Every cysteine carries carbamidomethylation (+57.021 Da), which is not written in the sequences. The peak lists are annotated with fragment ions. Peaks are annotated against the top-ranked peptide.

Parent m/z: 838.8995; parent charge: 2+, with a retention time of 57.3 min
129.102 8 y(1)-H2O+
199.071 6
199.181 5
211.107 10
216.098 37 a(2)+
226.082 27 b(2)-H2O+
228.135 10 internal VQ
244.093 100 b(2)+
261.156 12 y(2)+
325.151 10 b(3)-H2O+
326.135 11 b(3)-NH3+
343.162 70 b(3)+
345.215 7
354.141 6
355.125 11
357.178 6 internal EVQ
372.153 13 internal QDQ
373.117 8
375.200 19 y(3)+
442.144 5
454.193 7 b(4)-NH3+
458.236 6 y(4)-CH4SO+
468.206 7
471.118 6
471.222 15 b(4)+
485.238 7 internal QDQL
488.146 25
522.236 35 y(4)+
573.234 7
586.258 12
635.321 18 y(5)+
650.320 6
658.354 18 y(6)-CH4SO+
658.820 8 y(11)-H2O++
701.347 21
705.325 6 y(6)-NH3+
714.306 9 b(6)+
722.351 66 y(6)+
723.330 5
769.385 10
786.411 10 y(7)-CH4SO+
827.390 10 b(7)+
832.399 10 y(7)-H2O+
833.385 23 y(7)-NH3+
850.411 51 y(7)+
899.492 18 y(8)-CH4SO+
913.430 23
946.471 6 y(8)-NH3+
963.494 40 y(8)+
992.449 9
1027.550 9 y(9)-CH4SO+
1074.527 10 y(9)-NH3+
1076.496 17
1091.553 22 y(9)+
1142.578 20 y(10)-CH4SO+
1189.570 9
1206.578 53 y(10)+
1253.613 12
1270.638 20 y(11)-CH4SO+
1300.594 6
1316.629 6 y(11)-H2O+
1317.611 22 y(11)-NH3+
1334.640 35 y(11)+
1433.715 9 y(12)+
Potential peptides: {"NEVQDQLQSLM[Oxidation]NNK": "99%"}
Mods: oxidation on M11 | Formula: C67H113N21O27S | Matched intensity: 79% | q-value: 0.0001 | From protein: SLH domain-containing protein (KIW84_012805, A0A9D5BIE7) | Location: 759-772 | Observed mass: 1675.784 Da

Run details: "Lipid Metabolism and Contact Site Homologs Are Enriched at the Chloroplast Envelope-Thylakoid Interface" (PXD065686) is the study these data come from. The analysed material came from Lathyrus oleraceus. Proteolysis: trypsin. MS used: Orbitrap Eclipse.